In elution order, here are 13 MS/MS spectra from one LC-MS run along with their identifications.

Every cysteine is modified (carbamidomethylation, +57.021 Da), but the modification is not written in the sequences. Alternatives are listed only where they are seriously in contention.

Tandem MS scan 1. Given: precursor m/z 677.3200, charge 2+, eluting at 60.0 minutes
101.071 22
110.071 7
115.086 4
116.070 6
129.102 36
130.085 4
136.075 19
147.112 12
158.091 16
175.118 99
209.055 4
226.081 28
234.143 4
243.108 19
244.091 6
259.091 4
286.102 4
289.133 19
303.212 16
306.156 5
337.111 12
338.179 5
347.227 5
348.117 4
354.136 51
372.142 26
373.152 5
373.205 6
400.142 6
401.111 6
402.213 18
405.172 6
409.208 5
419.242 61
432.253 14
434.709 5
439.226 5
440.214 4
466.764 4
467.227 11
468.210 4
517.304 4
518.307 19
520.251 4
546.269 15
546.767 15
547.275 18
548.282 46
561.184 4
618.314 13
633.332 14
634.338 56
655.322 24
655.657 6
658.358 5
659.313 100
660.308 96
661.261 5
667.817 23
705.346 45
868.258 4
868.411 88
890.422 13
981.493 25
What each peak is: 175.12 y1, 868.41 y7, 354.14 b3-H2O, 548.28 y4+i, 705.35 y6, 226.08 b2-H2O, 981.49 y8, 667.82 p-H2O^2, 101.07 immonium Q, 243.11 internal NQ, 136.08 immonium Y, 547.28 y4, 303.21 y2, 158.09 y1-NH3, 546.77 y9-NH3^2, 546.27 y9-H2O^2, 432.25 y3, 618.31 y5, 467.23 b4-H2O, 244.09 b2, 434.71 y7^2, 468.21 b4-NH3
Leading candidate: ENQIYSADEKR as its M+1 isotope
Estimated probability: 90%

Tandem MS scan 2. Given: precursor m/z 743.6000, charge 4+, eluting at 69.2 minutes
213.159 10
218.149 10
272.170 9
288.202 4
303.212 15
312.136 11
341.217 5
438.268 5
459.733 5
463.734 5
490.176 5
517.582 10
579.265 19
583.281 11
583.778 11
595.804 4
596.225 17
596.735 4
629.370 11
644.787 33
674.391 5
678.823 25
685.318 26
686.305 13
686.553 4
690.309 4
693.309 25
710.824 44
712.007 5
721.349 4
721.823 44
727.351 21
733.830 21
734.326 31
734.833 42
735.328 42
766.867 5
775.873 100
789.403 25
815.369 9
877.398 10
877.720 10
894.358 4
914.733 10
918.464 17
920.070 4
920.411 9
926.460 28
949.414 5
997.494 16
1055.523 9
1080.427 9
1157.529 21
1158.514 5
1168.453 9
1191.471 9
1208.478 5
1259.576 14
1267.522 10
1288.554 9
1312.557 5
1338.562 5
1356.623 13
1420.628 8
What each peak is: 775.87 y13^2, 710.82 b11^2, 644.79 b10-NH3^2, 678.82 y11^2, 727.35 y12^2, 918.46 y7, 303.21 y2, 1259.58 y10, 1356.62 y11, 517.58 y13^3, 877.40 y21^3, 213.16 b2, 920.41 y22^3+i, 815.37 y20^3, 272.17 y4-NH3^2, 1420.63 b11, 674.39 y5, 459.73 y7^2, 766.87 y13-H2O^2, 341.22 b3, 920.07 y22^3, 690.31 y22^4, 595.80 b9^2
Leading candidate: VIQWCTHHKDDPPPPEDDENKEKR as its M+1 isotope
Estimated probability: 90%

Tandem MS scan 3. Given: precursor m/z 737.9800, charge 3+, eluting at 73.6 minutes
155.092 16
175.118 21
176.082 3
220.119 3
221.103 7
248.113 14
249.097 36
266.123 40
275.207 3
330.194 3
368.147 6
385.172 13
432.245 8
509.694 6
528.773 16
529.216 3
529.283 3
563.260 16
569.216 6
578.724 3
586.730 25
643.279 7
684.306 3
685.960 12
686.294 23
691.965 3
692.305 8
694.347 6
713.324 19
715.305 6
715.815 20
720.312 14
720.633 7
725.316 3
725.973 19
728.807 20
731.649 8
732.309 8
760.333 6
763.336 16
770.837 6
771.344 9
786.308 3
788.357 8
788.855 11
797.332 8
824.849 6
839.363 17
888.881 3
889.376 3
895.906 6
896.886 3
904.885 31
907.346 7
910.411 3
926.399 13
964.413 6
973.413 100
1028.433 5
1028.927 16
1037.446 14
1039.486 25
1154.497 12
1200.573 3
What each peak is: 973.41 y15^2, 266.12 b2, 249.10 b2-NH3, 904.89 y14^2, 1039.49 y8, 586.73 b9^2, 175.12 y1, 715.82 b11-H2O^2, 713.32 y11^2, 839.36 y13^2, 563.26 y4, 1028.93 y16-NH3^2, 763.34 y6, 1037.45 y16^2, 248.11 b2-H2O, 926.40 y7, 385.17 b3-H2O, 1154.50 y9, 771.34 y12^2+i, 731.65 p-H2O^3, 692.31 y5, 643.28 b10^2, 824.85 b13^2, 760.33 b12^2, 964.41 y15-H2O^2, 770.84 y12^2, 1028.43 y16-H2O^2, 889.38 b14^2+i, 691.97 y16^3, 529.22 b8^2, 888.88 b14^2, 786.31 b6
Leading candidate: HQHMHDRDDLYAEQMER as its M+1 isotope
Estimated probability: 90%

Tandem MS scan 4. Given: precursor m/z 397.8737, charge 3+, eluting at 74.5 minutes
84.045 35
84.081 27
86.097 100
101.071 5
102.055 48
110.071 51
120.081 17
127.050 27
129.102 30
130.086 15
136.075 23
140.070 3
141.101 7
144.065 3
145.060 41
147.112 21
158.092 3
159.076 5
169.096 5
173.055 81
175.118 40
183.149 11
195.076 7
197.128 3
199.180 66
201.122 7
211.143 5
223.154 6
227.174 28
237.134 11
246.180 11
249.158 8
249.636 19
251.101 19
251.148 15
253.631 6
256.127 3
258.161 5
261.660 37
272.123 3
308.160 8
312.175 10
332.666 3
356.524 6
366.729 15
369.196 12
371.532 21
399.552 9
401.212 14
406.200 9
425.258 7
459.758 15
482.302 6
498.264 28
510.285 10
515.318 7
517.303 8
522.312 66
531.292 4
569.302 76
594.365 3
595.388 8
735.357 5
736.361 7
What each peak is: 86.10 immonium L/I, 173.06 b1, 110.07 immonium H, 102.06 immonium E, 145.06 a1, 84.05 immonium E-H2O, 129.10 y1-H2O, 84.08 immonium K-NH3, 147.11 y1, 130.09 y1-NH3, 366.73 y6^2, 459.76 y8^2, 246.18 y2, 510.29 y9^2, 595.39 y5, 482.30 y4
Leading candidate: (+43.01)-ETGEHLVHVK
Estimated probability: 99%

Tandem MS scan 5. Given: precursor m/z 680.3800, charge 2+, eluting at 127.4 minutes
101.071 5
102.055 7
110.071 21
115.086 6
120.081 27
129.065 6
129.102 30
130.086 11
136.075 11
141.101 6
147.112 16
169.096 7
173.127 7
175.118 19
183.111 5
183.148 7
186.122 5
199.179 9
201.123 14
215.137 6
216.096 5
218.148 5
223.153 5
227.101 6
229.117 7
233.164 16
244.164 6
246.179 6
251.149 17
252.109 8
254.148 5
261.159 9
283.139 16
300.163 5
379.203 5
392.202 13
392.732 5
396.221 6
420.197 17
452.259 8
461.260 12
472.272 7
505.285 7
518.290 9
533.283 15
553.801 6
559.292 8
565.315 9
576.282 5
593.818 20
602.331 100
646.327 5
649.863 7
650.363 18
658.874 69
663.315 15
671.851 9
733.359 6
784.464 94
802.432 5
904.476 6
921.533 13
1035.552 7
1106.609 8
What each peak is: 602.33 y11^2, 784.46 y7, 129.10 a1, 110.07 immonium H, 593.82 y11-NH3^2, 175.12 y1, 420.20 internal PANH, 283.14 internal PAN, 921.53 y8, 461.26 y8^2, 671.85 p-NH3^2, 518.29 y9^2, 452.26 y8-H2O^2, 252.11 internal NH, 1106.61 y10, 169.10 internal PA, 1035.55 y9, 553.80 y10^2, 215.14 internal LT, 141.10 internal PA-CO, 101.07 immonium Q, 392.73 y7^2, 576.28 b5, 254.15 b2
Leading candidate: (+43.01)-LPANHPLLTGQR
Estimated probability: 90%

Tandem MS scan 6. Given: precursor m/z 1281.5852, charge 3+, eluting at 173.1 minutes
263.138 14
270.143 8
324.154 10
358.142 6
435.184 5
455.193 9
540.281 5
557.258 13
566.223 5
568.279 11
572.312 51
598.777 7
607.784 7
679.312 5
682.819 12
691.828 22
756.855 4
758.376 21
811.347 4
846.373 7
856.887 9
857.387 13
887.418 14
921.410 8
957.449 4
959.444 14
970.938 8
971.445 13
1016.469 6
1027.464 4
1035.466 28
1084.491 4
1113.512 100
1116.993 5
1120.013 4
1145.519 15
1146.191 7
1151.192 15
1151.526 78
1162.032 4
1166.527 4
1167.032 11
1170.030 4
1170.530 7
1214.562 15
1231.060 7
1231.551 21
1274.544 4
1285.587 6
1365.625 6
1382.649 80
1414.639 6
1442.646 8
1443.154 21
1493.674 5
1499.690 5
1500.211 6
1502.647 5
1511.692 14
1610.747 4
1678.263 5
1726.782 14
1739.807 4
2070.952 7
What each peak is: 1113.51 y10, 1382.65 y13, 1151.53 y31^3, 572.31 y5, 691.83 y13^2, 758.38 y7, 1443.15 y26^2, 1214.56 y11, 263.14 b2, 1726.78 y31^2, 1511.69 y14, 887.42 y8, 971.45 y18^2, 557.26 y10^2, 682.82 y13-H2O^2, 1167.03 b20^2+i, 568.28 b5-NH3, 324.15 internal PPE, 455.19 internal PPEM, 270.14 internal PAT, 598.78 y11-H2O^2, 1231.06 b21^2, 607.78 y11^2, 2070.95 y19-H2O, 1365.63 b24^2, 1016.47 y9, 358.14 internal PEM, 1414.64 y25^2, 1285.59 y12, 1678.26 y30^2, 1499.69 y27^2, 1493.67 y14-H2O, 1116.99 b19^2, 1166.53 b20^2, 1739.81 y16, 1610.75 y15
Leading candidate: YVQPPEMIGPMRPEQ(+0.98)FSDEVEPATPEEGEPATQR
Estimated probability: 98%

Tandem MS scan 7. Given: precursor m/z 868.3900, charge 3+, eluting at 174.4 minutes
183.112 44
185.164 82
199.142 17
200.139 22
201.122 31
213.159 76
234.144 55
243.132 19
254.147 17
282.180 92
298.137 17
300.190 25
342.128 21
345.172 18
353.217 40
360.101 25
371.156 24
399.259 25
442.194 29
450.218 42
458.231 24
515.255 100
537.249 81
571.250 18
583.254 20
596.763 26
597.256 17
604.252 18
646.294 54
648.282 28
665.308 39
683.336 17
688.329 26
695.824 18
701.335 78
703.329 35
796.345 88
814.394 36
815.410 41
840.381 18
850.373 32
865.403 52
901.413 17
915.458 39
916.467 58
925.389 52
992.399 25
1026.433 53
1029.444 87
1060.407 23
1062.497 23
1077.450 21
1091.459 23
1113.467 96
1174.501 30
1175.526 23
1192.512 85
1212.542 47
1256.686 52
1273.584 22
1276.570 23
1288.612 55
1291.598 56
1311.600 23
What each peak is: 1113.47 y10, 282.18 b3-H2O, 796.35 y7, 1029.44 b9, 1192.51 b10, 537.25 y5, 234.14 y2, 1026.43 y9, 925.39 y8, 1212.54 y11, 183.11 b2-H2O, 450.22 y4, 665.31 y6, 703.33 internal PEDYVV, 201.12 b2, 1174.50 b10-H2O, 648.28 y6-NH3, 688.33 b6, 399.26 b4, 300.19 b3, 1311.60 y12, 1273.58 b11-H2O, 342.13 internal PED, 345.17 y3-H2O, 199.14 internal VV
Leading candidate: VTVVCEPEDYVVVSTEMQSSESK as its M+1 isotope
Estimated probability: 90%

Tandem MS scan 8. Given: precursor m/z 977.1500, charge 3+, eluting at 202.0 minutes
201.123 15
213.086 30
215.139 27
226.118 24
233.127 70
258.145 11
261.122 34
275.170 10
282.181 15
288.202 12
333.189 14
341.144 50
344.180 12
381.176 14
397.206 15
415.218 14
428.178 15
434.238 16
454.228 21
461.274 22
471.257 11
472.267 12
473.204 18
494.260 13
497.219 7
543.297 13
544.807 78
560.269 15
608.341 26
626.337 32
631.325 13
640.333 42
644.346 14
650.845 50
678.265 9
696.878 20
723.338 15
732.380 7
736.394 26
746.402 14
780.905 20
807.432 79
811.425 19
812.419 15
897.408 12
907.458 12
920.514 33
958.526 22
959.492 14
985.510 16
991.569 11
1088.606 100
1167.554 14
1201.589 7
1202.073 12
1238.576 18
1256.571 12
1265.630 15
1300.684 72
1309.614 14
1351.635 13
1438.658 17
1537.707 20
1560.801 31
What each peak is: 1088.61 y10, 807.43 y7, 544.81 y10^2, 1300.68 y12, 233.13 internal PY-CO, 341.14 internal PQD, 650.85 y12^2, 261.12 internal PY, 920.51 y8, 1560.80 y14, 213.09 internal PD, 215.14 b2, 608.34 y5, 736.39 y6, 226.12 internal PQ, 461.27 y4, 454.23 internal PQDL, 780.91 y14^2, 473.20 internal PYPD, 723.34 b6-H2O, 428.18 internal SPQD, 560.27 b5-H2O, 282.18 internal PAI, 397.21 b4-H2O, 415.22 b4, 1167.55 y21-NH3^2, 381.18 internal PDPA, 494.26 internal PDPAI, 344.18 b3, 258.15 y2-NH3, 471.26 internal LPYP, 275.17 y2, 732.38 y13^2
Leading candidate: TLEAYYSSPQDLPYPDPAIAQFSVQK as its M+1 isotope
Estimated probability: 90%

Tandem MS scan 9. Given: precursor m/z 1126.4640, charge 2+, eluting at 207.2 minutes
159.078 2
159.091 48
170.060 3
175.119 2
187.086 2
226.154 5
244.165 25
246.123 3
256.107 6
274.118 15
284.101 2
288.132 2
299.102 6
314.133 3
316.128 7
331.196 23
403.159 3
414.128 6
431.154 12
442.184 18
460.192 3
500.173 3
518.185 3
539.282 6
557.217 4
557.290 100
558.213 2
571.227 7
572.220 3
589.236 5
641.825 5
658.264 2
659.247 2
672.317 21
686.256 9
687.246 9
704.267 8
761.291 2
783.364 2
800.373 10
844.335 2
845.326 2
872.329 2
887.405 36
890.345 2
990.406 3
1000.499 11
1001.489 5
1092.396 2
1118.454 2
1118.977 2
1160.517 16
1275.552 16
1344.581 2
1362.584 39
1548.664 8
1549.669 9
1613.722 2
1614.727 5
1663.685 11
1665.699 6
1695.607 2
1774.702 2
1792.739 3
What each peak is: 557.29 y5, 159.09 immonium W, 1362.58 y12, 887.41 y8, 244.17 y2, 331.20 y3, 672.32 y6, 442.18 b3-H2O, 1160.52 y10, 1275.55 y11, 274.12 b2, 431.15 internal WED, 1663.69 y14, 1000.50 y9, 800.37 y7, 1549.67 y13+i, 686.26 b5-H2O, 1548.66 y13, 704.27 b5, 571.23 b4-H2O, 316.13 internal WE, 256.11 b2-H2O, 539.28 y5-H2O, 589.24 b4, 226.15 y2-H2O, 518.19 internal SWED, 403.16 internal SWE, 1792.74 y15, 314.13 internal PES, 246.12 a2, 460.19 b3, 783.36 y7-NH3, 872.33 b6-H2O, 890.35 b6, 1344.58 y12-H2O, 288.13 internal WE-CO, 1092.40 b8, 1774.70 b14-H2O, 1695.61 b13
Leading candidate: WSWEDWSDCLSQDPESPK
Estimated probability: 99%

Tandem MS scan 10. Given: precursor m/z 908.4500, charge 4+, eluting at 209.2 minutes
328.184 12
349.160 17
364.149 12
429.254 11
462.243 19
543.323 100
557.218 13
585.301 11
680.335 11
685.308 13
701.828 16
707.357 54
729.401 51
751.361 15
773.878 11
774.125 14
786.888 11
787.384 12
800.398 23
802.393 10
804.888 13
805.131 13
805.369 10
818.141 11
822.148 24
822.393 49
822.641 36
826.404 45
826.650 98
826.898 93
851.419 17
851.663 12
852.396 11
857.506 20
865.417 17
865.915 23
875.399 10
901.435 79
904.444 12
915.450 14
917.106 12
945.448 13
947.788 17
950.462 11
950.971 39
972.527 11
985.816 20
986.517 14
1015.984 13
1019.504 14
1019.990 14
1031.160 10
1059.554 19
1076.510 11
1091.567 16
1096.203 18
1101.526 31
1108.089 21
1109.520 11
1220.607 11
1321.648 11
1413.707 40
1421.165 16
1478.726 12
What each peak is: 543.32 y5, 826.65 y27^4+i, 826.90 y27^4+2i, 901.44 y15^2, 707.36 y12^2, 729.40 y6, 826.40 y27^4, 1413.71 y12, 950.97 y16^2, 1101.53 y27^3, 865.92 y14^2, 800.40 y13^2, 857.51 y7, 1059.55 y9, 462.24 internal PNHL, 947.79 y23^3, 349.16 internal PNH, 865.42 b14^2, 1421.17 y23^2, 1019.50 y17^2, 557.22 internal PEQSD, 1015.98 b17^2, 685.31 internal PEQSDK, 328.18 b3, 1478.73 b12, 429.25 y7^2, 950.46 b16^2, 585.30 y10-H2O^2, 972.53 y8, 1076.51 y18^2, 1031.16 y25^3
Leading candidate: DLVPNHLSYYLYNHVAMWPEQSDKWPTAVR as its M+1 isotope
Estimated probability: 90%

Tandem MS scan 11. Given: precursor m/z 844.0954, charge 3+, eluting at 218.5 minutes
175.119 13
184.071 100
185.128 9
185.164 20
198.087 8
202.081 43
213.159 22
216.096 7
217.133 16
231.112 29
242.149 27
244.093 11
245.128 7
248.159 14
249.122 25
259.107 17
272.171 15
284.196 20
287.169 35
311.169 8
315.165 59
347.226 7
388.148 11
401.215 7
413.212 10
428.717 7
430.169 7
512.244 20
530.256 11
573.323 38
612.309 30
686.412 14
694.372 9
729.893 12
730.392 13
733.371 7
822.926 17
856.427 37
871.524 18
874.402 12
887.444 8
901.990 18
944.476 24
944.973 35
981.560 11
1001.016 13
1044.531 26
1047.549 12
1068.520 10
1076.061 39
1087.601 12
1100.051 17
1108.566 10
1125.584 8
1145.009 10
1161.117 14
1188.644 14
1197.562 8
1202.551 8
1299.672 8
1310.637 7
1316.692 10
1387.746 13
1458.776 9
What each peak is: 184.07 b2-H2O, 315.17 b3, 202.08 b2, 573.32 y5, 944.97 y17^2+i, 287.17 y5^2, 242.15 internal LQ, 1044.53 y19^2, 944.48 y17^2, 512.24 b5-H2O, 871.52 y8, 1100.05 y20-NH3^2, 822.93 y15^2, 248.16 y2, 686.41 y6, 1188.64 y11, 730.39 y14^2+i, 1387.75 y13, 1001.02 y18^2, 729.89 y14^2, 1087.60 y10, 244.09 internal NE, 530.26 b5, 1108.57 y20^2, 1316.69 y12, 1458.78 y14, 185.13 internal AL, 694.37 y13^2, 198.09 internal QS-H2O, 1299.67 y12-NH3, 887.44 y16^2, 1197.56 b11-NH3, 216.10 internal QS, 347.23 y3, 430.17 internal NEW
Leading candidate: (+43.01)-SALQSINEWAAQTTDGKLPEVTK
Estimated probability: 99%

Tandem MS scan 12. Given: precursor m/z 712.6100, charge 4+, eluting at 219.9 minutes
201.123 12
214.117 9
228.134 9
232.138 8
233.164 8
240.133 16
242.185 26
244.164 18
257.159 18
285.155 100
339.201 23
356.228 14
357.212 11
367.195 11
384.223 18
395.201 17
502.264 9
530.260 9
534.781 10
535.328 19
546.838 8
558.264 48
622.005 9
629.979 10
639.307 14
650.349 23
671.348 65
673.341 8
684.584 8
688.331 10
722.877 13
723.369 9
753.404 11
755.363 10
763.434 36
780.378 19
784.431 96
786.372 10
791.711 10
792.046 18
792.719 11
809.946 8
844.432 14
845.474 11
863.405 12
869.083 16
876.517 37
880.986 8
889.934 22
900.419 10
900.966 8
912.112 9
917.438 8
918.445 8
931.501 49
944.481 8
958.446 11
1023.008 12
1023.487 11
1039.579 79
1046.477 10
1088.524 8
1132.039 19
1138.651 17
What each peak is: 784.43 y6, 671.35 y5, 931.50 y7, 558.26 y4, 242.19 b2, 339.20 b3-H2O, 889.93 b15^2, 1132.04 y18^2, 780.38 y12^2, 395.20 y3, 869.08 y21^3, 844.43 y13^2, 639.31 b16^3, 722.88 y11^2, 1023.01 y16^2, 958.45 b16^2, 1023.49 b17-NH3^2, 357.21 b3, 1046.48 b9, 900.42 b8-NH3, 688.33 b17^3, 534.78 y8^2, 228.13 internal VQ, 918.45 b8+i, 1088.52 b18^2, 232.14 y2, 900.97 y14^2, 917.44 b8, 673.34 y10^2
Leading candidate: LKDVQSMDELKDVYNHFLLYYGR as its M+1 isotope
Estimated probability: 90%

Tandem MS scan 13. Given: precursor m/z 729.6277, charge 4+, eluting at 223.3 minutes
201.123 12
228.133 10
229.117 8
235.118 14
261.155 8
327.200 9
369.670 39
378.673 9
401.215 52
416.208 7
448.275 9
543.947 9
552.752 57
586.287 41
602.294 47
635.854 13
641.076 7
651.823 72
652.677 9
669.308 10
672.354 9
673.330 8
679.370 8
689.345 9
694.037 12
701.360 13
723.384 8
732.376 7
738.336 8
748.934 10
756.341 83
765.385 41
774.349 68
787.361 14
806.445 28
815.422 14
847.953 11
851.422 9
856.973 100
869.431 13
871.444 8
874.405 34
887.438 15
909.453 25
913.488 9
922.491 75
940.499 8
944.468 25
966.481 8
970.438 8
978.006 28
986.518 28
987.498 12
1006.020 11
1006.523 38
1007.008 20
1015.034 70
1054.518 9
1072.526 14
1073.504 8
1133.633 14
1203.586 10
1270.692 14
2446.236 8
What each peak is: 856.97 y15^2, 756.34 b7-H2O, 922.49 y16^2, 1015.03 y18^2, 774.35 b7, 602.29 b11^2, 1006.52 y18-NH3^2, 806.45 y14^2, 986.52 y17^2, 978.01 y17-NH3^2, 944.47 b9, 887.44 b8, 235.12 b2, 1133.63 y10, 1270.69 y11, 1072.53 b10, 635.85 y11^2, 869.43 b8-H2O, 201.12 internal SI, 1006.02 y18-H2O^2, 847.95 y15-H2O^2, 748.93 y13^2, 669.31 b6-H2O, 1054.52 b10-H2O, 913.49 y16-H2O^2, 448.28 y4, 378.67 b7-H2O^2, 229.12 internal DL
Leading candidate: HPGFFTSIGQMTDLIHTEKDLVTSLK
Estimated probability: 90%

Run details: Sample organism: Homo sapiens. Fragmentation | HCD.